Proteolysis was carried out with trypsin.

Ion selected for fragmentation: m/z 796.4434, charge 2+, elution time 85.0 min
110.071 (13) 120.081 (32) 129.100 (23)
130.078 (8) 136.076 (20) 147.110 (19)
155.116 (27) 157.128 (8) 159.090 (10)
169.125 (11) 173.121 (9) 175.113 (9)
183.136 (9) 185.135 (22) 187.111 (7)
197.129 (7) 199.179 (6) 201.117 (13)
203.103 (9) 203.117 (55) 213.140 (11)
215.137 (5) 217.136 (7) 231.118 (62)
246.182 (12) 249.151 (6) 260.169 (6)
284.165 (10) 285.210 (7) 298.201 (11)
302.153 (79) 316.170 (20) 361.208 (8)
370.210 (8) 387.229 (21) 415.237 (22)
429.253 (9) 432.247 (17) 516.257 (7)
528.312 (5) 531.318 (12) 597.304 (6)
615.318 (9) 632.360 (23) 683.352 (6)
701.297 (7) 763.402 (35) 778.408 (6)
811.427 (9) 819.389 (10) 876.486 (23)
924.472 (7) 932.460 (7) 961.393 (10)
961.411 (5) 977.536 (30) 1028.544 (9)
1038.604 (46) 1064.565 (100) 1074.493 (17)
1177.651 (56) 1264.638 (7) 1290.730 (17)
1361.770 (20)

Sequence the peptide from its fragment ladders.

The neutral mass calculated from the precursor m/z 796.4434 and charge 2+ is 1590.872 Da.

y series, read from the C-terminus, beginning at water plus a proton (19.018):
y1 147.110: +128.092 = K
y2 246.182: +99.072 = V
y3 361.208: +115.026 = D
y4 432.247: +71.039 = A
y5 531.318: +99.071 = V
y6 632.360: +101.042 = T
y7 763.402: +131.042 = M
y8 876.486: +113.084 = L/I
y9 977.536: +101.050 = T
y10 1064.565: +87.029 = S
y11 1177.651: +113.086 = L/I
y12 1290.730: +113.079 = L/I
y13 1361.770: +71.040 = A
Remaining mass between the last y ion and MH+: 230.11 = possibly E + T, or M + V

From a start of one proton (1.007), the b ions read from the N-terminal end:
b2 231.118: +230.111 = possibly M + V
b3 302.153: +71.035 = A
b4 415.237: +113.084 = L/I

Reading, N- to C-terminus: <230.111>ALLSTLMTVADVK (unresolved stretches are given as masses). I and L are not distinguished.

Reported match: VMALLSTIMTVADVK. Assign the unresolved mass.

VM accounts for the 230.111 gap (calc. 230.109).
The whole peptide comes to 1590.872 Da, against 1590.872 measured.

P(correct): 0.99
Annotation:
147.11 y1
231.12 b2
246.18 y2
302.15 b3
316.17 int MAL
361.21 y3
415.24 b4
429.25 int MALL
432.25 y4
531.32 y5
632.36 y6
763.40 y7
876.49 y8
977.54 y9
1064.57 y10
1177.65 y11
1290.73 y12
1361.77 y13